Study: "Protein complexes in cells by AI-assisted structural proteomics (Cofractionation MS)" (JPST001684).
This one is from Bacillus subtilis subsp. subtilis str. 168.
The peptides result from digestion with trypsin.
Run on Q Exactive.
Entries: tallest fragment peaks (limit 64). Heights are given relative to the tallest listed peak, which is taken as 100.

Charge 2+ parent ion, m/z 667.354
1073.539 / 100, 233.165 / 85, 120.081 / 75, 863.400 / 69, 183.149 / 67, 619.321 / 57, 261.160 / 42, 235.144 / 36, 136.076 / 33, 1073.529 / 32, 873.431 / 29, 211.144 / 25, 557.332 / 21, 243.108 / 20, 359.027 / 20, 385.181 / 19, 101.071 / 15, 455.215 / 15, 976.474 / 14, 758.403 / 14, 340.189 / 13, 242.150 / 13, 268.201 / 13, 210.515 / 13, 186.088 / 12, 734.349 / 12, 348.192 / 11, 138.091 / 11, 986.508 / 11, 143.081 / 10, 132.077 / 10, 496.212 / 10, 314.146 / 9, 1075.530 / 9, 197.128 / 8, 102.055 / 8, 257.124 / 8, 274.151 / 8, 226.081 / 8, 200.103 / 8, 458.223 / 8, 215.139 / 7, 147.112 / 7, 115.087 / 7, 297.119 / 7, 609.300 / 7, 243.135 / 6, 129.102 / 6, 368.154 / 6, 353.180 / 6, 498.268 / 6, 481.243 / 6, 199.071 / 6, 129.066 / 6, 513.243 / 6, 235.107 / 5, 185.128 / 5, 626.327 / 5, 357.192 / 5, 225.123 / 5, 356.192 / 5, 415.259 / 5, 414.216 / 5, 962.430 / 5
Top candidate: IFSLN(deam)SNPELAK (confidence 98%)
Formula: C60H96N14O20
Calculated monoisotopic mass: 1332.6925 Da
Matched intensity: 37%
Taxon: Bacillus subtilis
Observed mass: 1332.693 Da
Annotated peaks:
* 102.055 = immonium E
* 120.081 = immonium F
* 129.102 = y1-H2O
* 147.112 = y1
* 233.165 = a2
* 261.160 = b2
* 340.189 = int(PEL)
* 348.192 = b3
* 557.332 = y5
* 758.403 = y7
* 873.431 = y8
* 986.508 = y9
* 1073.539 = y10